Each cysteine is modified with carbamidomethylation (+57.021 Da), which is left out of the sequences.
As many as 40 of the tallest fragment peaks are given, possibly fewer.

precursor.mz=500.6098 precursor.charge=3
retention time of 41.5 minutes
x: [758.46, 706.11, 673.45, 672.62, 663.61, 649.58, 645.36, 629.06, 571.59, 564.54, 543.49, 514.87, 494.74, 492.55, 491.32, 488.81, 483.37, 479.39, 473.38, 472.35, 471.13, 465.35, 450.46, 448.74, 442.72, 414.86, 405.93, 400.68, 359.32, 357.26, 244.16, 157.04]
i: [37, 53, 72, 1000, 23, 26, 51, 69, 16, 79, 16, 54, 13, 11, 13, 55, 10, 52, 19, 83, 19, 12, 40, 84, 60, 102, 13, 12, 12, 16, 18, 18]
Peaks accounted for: {"y6": 672.62, "y8++": 479.39, "b7++ or y7++": 414.86, "y6 M+1": 673.45}
ID: LEDANERIAELVK
Certainty: 90%
Modified residues: none
Theoretical neutral mass: 1498.7991 Da
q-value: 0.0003
Protein match: Sensor histidine kinase DesK (desK, O34757)
Location: 164-176
Species: Bacillus subtilis

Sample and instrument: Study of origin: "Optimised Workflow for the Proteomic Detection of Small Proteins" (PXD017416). Material from Bacillus subtilis subsp. subtilis str. 168 was analysed. Protease used: trypsin. Fragmentation | CID. MS2 resolution: low (0.5 m/z tolerance).